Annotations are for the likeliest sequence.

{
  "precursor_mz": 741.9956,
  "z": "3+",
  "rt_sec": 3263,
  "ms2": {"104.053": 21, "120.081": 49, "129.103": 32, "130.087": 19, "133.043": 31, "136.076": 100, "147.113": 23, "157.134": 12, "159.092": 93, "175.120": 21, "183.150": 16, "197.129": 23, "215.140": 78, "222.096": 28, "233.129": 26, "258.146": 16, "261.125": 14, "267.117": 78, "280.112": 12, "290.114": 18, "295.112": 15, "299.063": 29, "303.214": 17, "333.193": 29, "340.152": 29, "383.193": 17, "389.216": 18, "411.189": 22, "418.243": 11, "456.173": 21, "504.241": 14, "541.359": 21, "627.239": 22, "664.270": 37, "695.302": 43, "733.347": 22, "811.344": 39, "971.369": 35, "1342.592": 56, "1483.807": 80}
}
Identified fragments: 147.113 y1, 389.216 y3, 504.241 y4, 664.270 y5, 811.344 y6, 971.369 y7, 129.103 y1-H2O, 130.087 y1-NH3, 258.146 y2-NH3, 215.140 a2, 456.173 int. PEND, 627.239 int. PENDNG, 120.081 F immonium, 133.043 C(cam) immonium
Rank 1: EIPENDNGISALC[+57.0215]FC[+57.0215]DNQK
Probability correct: 0.90
Modified residues: carbamidomethylation on C13 and carbamidomethylation on C15 | Elemental formula: C91H142N26O35S2 | Share of listed intensity explained: 34% | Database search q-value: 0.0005 | Protein: Uncharacterized protein (TPHV1_370014, A0A0B7GUZ9) | Position in protein: 253-271 | Measured neutral mass: 2222.965 Da | Order not shown by the fragments: E1-L12, N17-Q18

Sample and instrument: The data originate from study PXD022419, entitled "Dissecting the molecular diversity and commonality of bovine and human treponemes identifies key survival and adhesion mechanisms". Sample details: material: cell pellet. The peptides come from proteins digested with trypsin. Analysis was carried out on Q Exactive.